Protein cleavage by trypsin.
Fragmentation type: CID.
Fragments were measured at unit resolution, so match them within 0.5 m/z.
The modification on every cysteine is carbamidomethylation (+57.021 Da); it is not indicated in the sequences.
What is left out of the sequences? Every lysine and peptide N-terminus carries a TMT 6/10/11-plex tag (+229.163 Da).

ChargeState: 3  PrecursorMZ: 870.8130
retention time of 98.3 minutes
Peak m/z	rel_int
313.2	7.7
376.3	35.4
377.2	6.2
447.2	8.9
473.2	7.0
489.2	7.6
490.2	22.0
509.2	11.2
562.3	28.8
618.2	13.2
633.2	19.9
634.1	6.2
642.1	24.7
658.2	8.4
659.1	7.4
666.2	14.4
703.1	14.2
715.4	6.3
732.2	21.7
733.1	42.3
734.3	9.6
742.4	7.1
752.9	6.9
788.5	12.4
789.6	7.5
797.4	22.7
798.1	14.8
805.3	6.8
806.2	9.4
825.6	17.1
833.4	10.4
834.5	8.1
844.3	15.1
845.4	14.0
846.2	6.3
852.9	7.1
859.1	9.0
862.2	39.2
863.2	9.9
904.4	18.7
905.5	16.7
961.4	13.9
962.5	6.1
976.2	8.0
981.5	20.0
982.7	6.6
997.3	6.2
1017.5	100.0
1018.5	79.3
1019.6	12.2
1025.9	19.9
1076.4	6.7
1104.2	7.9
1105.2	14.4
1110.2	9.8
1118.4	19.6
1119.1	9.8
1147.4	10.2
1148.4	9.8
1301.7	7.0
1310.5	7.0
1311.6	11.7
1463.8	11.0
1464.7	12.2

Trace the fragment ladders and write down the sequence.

The neutral mass of the precursor (m/z 870.8130, 3+) is 2609.417 Da.

y ions, from the C-terminus, starting at water plus a proton (19.018):
y1 376.3: +357.3 = K(+229.16)
y2 490.2: +113.9 = N
y3 618.2: +128.0 = Q
y4 733.1: +114.9 = D
y5 862.2: +129.1 = E
y6 961.4: +99.2 = V
y7 1147.4: +186.0 = W
y8 1310.5: +163.1 = Y
How far from the last y ion to MH+? 1299.9 = residues not identified by this step

b ladder as read from the N-terminus, with a proton (1.007) as the base:
b 658.2: +657.2 = maybe A + K(+229.16), after taking off the terminal +229.16; order not shown
b 805.3: +147.1 = F
b 904.4: +99.1 = V
b 1017.5: +113.1 = L/I
b 1463.8: +446.3 = residues not identified by this step

From b 1017.5, y 1310.5 and the neutral mass: 283.4 = maybe P + W; order not shown

So far the sequence reads [gap 657.2]FVL[gap 283.4]YWVEDQNK, with masses in place of the unread parts. Each L may be isoleucine.

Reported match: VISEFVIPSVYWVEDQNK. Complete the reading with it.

657.2 Da is [TMT6plex]-VISE, whose residues add up to 657.390.
283.4 Da is PSV, whose residues add up to 283.153.
Its calculated mass is 2609.415 Da, and the precursor gives 2609.417.

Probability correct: 99%
Ion assignments:
m/z 376.3: y1
m/z 490.2: y2
m/z 618.2: y3
m/z 733.1: y4
m/z 862.2: y5
m/z 961.4: y6
m/z 1147.4: y7
m/z 1310.5: y8
m/z 797.4: y11++
m/z 658.2: b4
m/z 805.3: b5
m/z 904.4: b6
m/z 1017.5: b7
m/z 509.2: b7++
m/z 1463.8: b11
m/z 732.2: b11++
m/z 825.6: b12++
m/z 1118.4: b17++
m/z 473.2: y2-NH3
m/z 715.4: y4-H2O
m/z 844.3: y5-H2O
m/z 788.5: y11-H2O++
m/z 377.2: y1 isotope
m/z 734.3: y4 isotope
m/z 863.2: y5 isotope
m/z 962.5: y6 isotope
m/z 1018.5: b7 isotope
m/z 1464.7: b11 isotope